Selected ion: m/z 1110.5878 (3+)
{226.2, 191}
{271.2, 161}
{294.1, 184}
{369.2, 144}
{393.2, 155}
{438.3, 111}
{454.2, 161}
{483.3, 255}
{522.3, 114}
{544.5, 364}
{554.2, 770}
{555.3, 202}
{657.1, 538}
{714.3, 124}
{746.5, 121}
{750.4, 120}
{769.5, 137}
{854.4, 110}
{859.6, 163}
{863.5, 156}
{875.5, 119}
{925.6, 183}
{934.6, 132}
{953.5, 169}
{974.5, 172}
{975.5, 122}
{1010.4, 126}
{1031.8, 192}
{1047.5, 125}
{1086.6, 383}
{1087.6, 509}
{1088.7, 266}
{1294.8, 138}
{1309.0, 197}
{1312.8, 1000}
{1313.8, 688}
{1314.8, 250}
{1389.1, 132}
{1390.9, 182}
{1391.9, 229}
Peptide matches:
1. [Gln->pyro-Glu]-QTVGNAC[Carbamidomethyl]GTVAIIHSIANNIPQLDISDGVLKK - very likely
Modifications: cyclisation to pyroglutamate on the N-terminus and carbamidomethylation on C7
Molecular formula: C144H241N41O47S
Theoretical neutral mass: 3328.7449 Da
Explained intensity: 65%
Protein's organism: Exaiptasia diaphana
Residues the ladder does not order: Q1-G4, G8-I13, H14-I20, P21-Q22, S26-D27, G28-K32
Ion assignments:
{226.2, 191} (unknown)
{271.2, 161} (unknown)
{294.1, 184} (b3-H2O)
{369.2, 144} (b4)
{393.2, 155} (unknown)
{438.3, 111} (unknown)
{454.2, 161} (unknown)
{483.3, 255} (b5)
{522.3, 114} (unknown)
{544.5, 364} (y5)
{554.2, 770} (b6)
{555.3, 202} (b6 iso1)
{657.1, 538} (y12++)
{714.3, 124} (b7)
{746.5, 121} (y7)
{750.4, 120} (unknown)
{769.5, 137} (unknown)
{854.4, 110} (unknown)
{859.6, 163} (y8)
{863.5, 156} (unknown)
{875.5, 119} (unknown)
{925.6, 183} (unknown)
{934.6, 132} (unknown)
{953.5, 169} (unknown)
{974.5, 172} (y9)
{975.5, 122} (y9 iso1)
{1010.4, 126} (unknown)
{1031.8, 192} (y19++)
{1047.5, 125} (unknown)
{1086.6, 383} (unknown)
{1087.6, 509} (y10)
{1088.7, 266} (y10 iso1)
{1294.8, 138} (y12-H2O)
{1309.0, 197} (y25++)
{1312.8, 1000} (y12)
{1313.8, 688} (y12 iso1)
{1314.8, 250} (unknown)
{1389.1, 132} (y26++)
{1390.9, 182} (unknown)
{1391.9, 229} (unknown)

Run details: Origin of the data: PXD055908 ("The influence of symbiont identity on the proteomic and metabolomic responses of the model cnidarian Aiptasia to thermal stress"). Material from Exaiptasia diaphana was analysed. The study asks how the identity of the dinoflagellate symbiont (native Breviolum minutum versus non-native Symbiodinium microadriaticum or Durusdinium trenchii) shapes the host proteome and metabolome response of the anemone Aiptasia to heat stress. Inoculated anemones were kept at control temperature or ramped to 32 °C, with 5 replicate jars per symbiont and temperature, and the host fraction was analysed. The sample: material: host tissue fraction (symbionts removed). The protease used was trypsin. The measurements used Orbitrap Fusion Lumos as the mass spectrometer and HCD for fragmentation. Fragments were measured at unit resolution, so match them within 0.5 m/z.